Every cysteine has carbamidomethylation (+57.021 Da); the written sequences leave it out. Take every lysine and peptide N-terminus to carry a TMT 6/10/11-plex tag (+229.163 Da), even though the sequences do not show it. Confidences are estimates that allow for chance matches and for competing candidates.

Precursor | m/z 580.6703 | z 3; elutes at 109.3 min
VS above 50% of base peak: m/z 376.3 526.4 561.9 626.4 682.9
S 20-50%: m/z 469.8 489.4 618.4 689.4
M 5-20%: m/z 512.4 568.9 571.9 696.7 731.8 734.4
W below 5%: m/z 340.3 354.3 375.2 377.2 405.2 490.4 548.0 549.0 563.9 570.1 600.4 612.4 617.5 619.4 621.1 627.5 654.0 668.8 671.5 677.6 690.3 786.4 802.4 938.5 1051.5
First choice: AHLEEEIAELK - 0.99
Mass error: +1.1 ppm
Explained intensity: 85%
Residues the ladder does not order: A1-E5
Peak identities: 376.3: y1; 489.4: y2; 618.4: y3; 689.4: y4; 802.4: y5; 405.2: b5^2+; 938.5: b6; 469.8: b6^2+; 1051.5: b7; 526.4: b7^2+; 561.9: b8^2+; 626.4: b9^2+; 682.9: b10^2+; 600.4: y3-H2O; 671.5: y4-H2O; 377.2: y1 M+1; 490.4: y2 M+1; 619.4: y3 M+1; 690.3: y4 M+1

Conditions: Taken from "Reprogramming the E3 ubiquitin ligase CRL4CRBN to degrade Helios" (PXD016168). Material from Homo sapiens was analysed. The sample: run type: fraction series; strain: Jurkat; material: cells; health: T-cell acute lymphoblastic leukemia cell line; time: 4 hours; tmt channels: vehicle (DMSO) x3, ALV1 1 µM, ALV2 1 µM; fraction: 1. Enzyme used for proteolysis: trypsin. Measured on Orbitrap Fusion Lumos (CID). Fragment m/z values are accurate only to about 0.5.